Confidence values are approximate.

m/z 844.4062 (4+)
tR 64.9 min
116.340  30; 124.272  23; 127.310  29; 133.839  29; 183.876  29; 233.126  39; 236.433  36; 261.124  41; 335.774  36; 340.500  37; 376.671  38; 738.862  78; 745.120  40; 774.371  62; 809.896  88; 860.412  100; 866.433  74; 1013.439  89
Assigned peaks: 860.412 y7, 738.862 y13 2+, 774.371 y14 2+ +A, 809.896 y15 2+ +A, 866.433 y16 2+ +L, 1013.439 b10, 233.126 internal-PY-CO, 261.124 internal-PY
Top hit: SSGHPSQNFAPYIEQLAAGNFGQLPHEGHQR, low, 60%

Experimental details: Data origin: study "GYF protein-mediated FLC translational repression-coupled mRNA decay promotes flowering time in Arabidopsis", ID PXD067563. The sample was obtained from Arabidopsis thaliana. Sample conditions: material: seedlings; time: 1 week old; genotype: gyf-1 complemented with pGYF1-GYF1-GFP; treatment: GFP-Trap pull-down; extract: GFP-Trap immunoprecipitate, on-bead digest. Proteolysis was carried out with trypsin. Run on Orbitrap Eclipse, fragmented with HCD.